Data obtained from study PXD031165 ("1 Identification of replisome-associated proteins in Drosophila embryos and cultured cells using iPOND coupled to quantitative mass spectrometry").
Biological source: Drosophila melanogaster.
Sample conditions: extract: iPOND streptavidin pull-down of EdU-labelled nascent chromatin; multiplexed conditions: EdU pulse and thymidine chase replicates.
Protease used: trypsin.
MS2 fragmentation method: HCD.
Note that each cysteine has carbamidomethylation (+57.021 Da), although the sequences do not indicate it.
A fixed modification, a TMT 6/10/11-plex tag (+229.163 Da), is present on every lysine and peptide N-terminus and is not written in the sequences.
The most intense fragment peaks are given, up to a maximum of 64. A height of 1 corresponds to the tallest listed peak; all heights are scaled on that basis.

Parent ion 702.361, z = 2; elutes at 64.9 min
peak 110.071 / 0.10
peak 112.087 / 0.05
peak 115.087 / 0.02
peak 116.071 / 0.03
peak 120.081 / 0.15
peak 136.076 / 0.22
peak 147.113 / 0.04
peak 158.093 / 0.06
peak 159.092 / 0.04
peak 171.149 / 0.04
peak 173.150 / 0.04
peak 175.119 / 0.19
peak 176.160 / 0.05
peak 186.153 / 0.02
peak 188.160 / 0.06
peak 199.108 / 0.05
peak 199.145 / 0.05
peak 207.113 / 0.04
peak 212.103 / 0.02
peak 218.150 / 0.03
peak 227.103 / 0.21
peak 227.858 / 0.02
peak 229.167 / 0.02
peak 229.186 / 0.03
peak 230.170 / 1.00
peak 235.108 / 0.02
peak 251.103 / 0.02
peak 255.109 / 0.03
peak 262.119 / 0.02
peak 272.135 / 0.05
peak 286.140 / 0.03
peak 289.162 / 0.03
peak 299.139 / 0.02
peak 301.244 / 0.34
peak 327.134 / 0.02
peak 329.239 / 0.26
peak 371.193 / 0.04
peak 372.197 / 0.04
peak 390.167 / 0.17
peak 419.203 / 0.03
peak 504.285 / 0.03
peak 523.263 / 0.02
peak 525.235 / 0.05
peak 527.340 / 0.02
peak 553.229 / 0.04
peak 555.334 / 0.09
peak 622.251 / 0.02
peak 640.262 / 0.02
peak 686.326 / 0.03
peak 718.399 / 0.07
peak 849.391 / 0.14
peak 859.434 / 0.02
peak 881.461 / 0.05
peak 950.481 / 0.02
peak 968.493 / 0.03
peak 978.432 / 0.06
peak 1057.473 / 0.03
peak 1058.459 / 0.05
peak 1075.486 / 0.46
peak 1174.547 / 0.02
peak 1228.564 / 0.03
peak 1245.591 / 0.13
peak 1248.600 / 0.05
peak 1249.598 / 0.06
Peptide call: VPEYYSFNR (0.99)
Theoretical neutral mass: 1402.7084 Da
Explained intensity: 78%
Bonds covered: 8 of 8
Protein: NADH:ubiquinone oxidoreductase subunit V3 (NdufV3, Q9VZ01)
Protein's organism: Drosophila melanogaster
Labelled peaks:
112.087 → imm R-NH3
120.081 → imm F
136.076 → imm Y
158.093 → y1-NH3
175.119 → y1
199.108 → int PE-CO
207.113 → int SF-CO
227.103 → int PE
230.170 → tag ion
235.108 → int SF
251.103 → int YS
262.119 → int FN
272.135 → y2-NH3
289.162 → y2
299.139 → int YY-CO
301.244 → a1
327.134 → int YY
329.239 → b1
390.167 → int PEY
419.203 → y3-NH3
523.263 → y4
527.340 → a3
553.229 → int PEYY
555.334 → b3
640.262 → int PEYYS
686.326 → y5
718.399 → b4
849.391 → y6
881.461 → b5
950.481 → b6-H2O
968.493 → b6
978.432 → y7
1057.473 → y8-H2O
1058.459 → y8-NH3
1075.486 → y8